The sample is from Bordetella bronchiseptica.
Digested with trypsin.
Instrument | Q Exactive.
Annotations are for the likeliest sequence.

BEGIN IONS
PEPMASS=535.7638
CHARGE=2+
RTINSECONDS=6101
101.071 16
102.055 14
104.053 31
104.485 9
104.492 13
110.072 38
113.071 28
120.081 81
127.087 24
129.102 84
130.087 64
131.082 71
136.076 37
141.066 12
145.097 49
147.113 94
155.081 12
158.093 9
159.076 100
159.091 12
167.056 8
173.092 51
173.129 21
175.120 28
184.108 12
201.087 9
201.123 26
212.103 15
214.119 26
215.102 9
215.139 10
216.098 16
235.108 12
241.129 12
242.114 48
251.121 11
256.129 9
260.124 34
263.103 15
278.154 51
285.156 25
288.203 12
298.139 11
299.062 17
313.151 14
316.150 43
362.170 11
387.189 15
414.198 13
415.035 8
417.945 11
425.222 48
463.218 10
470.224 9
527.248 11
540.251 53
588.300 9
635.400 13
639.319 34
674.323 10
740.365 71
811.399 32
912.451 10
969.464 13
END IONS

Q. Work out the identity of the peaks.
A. 147.113 y1 +K, 278.154 y2 +M, 425.222 y3 +F, 540.251 y4 +D, 639.319 y5 +V, 740.365 y6 +T, 811.399 y7 +A, 912.451 y8 +T, 969.464 y9 +G, 159.076 b2 +TG, 260.124 b3 +T, 129.102 y1-H2O, 130.087 y1-NH3, 362.170 y6-NH3++, 141.066 b2-H2O, 242.114 b3-H2O, 313.151 b4-H2O, 414.198 b5-H2O, 131.082 a2, 527.248 parent-NH3++, 145.097 TA-CO internal, 155.081 TA-H2O internal, 173.092 TA internal, 173.129 TV-CO internal, 201.123 TV internal, 215.102 VD internal, 235.108 DF-CO internal, 263.103 DF internal, 298.139 TVD-H2O internal, 316.150 TVD internal, 387.189 ATVD internal, 463.218 TVDF internal, 104.053 imm. M, 120.081 imm. F

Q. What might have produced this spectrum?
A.
  TGTATVDFMK (99%)

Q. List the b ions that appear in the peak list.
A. b2 and b3.